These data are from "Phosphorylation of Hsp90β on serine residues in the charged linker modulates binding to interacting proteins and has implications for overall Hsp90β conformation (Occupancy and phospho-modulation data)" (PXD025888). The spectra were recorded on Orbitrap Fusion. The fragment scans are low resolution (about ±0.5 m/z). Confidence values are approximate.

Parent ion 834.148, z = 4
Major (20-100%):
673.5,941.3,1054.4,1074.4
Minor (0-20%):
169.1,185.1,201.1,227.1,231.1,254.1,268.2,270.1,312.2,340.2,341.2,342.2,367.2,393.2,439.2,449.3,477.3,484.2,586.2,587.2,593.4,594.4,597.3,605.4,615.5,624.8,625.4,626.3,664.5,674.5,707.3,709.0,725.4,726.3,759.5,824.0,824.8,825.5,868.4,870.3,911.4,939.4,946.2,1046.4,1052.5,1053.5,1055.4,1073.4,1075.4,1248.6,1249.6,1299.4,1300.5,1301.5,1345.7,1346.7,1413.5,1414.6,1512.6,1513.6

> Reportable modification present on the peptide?
Yes. What should be reported: a heavy SILAC label on R26 and a heavy SILAC label on K31.

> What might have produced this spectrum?
#1 GTEAPAVVTEEEDDDEETAPPVIAPR[+10.0083]PDHTK[+8.0142] (prob. 0.99)

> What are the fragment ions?
| m/z | ion |
|---|---|
| 393.2 | y3 |
| 605.4 | y5 |
| 868.4 | y7 |
| 939.4 | y8 |
| 1052.5 | y9 |
| 1248.6 | y11 |
| 624.8 | y11++ |
| 1345.7 | y12 |
| 673.5 | y12++ |
| 709.0 | y13++ |
| 759.5 | y14++ |
| 824.0 | y15++ |
| 946.2 | y17++ |
| 870.3 | y23+++ |
| 626.3 | b7 |
| 725.4 | b8 |
| 1413.5 | b27++ |
| 270.1 | b3-H2O |
| 341.2 | b4-H2O |
| 707.3 | b8-H2O |
| 1054.4 | b30-H2O+++ |
| 1300.5 | a13 |
| 1053.5 | y9 isotope |
| 1249.6 | y11 isotope |
| 1346.7 | y12 isotope |

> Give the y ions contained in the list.
y3, y5, y7, y8, y9, y11, y12, y13, y14, y15, y17 and y23.

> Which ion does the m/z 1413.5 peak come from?
Peak at m/z 1413.5, assigned b27++: the first 27 residues (GTEAPAVVTEEEDDDEETAPPVIAPRP), charge 2+.

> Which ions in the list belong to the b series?
b7, b8 and b27.

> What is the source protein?
Serine/threonine-protein kinase PAK 2 (PAK2, Q13177), residues 161 to 191.